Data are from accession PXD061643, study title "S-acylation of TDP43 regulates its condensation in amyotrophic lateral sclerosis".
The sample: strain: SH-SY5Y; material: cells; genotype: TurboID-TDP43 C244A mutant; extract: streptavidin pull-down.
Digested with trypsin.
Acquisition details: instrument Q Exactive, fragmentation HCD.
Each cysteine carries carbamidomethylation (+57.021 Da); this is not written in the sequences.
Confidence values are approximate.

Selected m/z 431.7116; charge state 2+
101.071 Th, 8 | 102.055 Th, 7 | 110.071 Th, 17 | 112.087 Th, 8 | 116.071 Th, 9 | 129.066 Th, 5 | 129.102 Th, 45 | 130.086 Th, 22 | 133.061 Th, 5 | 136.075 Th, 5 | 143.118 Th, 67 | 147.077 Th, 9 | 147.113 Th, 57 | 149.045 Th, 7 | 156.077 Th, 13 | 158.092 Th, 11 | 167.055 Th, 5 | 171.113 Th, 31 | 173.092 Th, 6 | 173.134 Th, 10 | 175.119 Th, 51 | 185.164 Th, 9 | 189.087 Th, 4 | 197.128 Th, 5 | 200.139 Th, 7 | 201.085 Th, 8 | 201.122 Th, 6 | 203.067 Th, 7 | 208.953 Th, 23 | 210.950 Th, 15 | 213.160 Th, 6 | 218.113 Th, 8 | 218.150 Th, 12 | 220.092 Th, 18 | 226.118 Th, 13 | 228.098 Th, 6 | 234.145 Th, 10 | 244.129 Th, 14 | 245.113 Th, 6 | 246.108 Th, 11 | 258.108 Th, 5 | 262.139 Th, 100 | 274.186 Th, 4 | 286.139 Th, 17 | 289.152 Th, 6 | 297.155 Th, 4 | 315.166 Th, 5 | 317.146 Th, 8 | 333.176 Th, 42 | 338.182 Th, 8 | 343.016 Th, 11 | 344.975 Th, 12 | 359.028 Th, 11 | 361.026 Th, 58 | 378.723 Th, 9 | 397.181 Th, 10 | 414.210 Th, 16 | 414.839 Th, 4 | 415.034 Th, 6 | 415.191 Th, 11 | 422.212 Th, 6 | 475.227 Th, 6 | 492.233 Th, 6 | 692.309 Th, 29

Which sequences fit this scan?
1. AVAEEESK (90%)

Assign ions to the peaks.
102.055 [Imm-E], 129.102 [y1-H2O], 130.086 [y1-NH3], 143.118 [a2], 147.113 [y1], 171.113 [b2], 234.145 [y2], 492.233 [y4], 692.309 [y6]

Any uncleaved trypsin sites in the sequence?
No, none.

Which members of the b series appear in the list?
b2.

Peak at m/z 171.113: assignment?
The peak at m/z 171.113 comes from b2, that is, the first 2 residues (AV), charge 1+.